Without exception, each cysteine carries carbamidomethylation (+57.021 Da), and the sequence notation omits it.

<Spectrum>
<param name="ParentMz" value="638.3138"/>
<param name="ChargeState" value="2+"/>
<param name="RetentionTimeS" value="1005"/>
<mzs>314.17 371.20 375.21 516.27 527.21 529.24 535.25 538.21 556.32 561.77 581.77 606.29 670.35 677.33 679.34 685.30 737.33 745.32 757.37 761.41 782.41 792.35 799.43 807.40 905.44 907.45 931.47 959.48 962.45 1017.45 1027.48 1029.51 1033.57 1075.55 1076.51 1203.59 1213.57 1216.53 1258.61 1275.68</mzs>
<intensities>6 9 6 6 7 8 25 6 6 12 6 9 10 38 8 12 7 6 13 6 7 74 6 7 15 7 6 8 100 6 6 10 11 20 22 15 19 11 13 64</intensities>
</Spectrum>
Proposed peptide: AELGLDAAGMEAK (confidence 99%)
Bond coverage: 7 of 12
Peaks accounted for: 962.45 is y10, 792.35 is y8, 677.33 is y7, 535.25 is y5, 1075.55 is y11, 905.44 is y9, 670.35 is b7, 606.29 is y6, 371.20 is b4, 314.17 is b3

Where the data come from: Enzyme used for proteolysis: trypsin. The peptides were measured on timsTOF Pro.